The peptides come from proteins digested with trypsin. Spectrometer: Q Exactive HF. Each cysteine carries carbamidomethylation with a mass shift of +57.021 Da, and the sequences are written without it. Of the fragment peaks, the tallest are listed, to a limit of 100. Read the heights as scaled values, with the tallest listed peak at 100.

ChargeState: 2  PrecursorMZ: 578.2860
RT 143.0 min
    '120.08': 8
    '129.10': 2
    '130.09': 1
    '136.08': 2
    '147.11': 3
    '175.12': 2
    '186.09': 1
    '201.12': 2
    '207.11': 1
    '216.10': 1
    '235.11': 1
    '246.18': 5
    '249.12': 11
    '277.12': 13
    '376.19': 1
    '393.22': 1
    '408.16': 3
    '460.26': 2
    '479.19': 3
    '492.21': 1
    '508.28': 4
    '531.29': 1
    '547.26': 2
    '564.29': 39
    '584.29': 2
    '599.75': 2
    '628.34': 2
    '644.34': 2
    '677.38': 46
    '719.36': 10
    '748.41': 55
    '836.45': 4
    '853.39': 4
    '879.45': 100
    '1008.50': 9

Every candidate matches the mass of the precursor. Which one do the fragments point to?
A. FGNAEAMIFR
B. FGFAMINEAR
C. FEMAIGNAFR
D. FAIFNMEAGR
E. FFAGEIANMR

Answer: C

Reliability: 99%
Matched peaks: y_8 = 879.45, y_7 = 748.41, y_6 = 677.38, y_5 = 564.29, b_2 = 277.12, a_2 = 249.12, y_9 = 1008.50, Imm-F = 120.08, b_4 = 479.19, b_3 = 408.16, y_1 = 175.12, y_5-NH3 = 547.26, y_3 = 393.22